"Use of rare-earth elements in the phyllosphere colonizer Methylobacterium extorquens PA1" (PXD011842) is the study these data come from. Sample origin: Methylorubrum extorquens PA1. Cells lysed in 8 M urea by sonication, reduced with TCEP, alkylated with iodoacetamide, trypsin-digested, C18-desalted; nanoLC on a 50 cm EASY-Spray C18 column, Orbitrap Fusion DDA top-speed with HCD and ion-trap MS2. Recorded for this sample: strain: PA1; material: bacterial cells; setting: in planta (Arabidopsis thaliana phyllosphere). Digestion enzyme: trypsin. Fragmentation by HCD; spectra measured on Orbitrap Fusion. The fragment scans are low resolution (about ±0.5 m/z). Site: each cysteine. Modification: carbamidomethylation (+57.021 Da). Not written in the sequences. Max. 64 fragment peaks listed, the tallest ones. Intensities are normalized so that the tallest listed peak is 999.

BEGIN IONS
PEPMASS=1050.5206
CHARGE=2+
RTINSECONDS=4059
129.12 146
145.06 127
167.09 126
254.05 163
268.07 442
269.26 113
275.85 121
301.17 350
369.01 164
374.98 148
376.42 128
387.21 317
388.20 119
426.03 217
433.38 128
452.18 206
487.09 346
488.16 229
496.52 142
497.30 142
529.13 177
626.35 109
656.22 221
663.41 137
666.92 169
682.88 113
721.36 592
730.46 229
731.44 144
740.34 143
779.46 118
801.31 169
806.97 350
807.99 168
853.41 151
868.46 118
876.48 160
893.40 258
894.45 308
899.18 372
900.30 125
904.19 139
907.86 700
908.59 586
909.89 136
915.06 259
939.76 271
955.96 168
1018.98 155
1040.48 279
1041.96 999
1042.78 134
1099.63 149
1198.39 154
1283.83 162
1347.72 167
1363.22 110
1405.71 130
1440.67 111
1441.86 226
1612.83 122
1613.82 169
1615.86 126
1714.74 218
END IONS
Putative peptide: ATITTGDGTEIFYKDWGPK
Estimated confidence: 99%
PTMs: none
Theoretical neutral mass: 2099.0211 Da
Error: +2.6 ppm
Matched intensity: 42%
Backbone bonds with an ion: 9 of 18
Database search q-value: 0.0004
Precursor neutral mass: 2099.027 Da
Stretches of unproven order: A1-I3, G6-D7, G8-I11, K14-D15, G17-K19
Annotation:
ion	m/z
y1-H2O	129.12
a2	145.06
b3-H2O	268.07
y3	301.17
b4	387.21
b4+i	388.20
y4	487.09
y12^2	721.36
y6	730.46
y14^2	806.97
y7-NH3	876.48
y7	893.40
y16^2	907.86
y8	1040.48
precursor-H2O^2	1041.96
y12	1440.67
y14	1612.83
b15	1613.82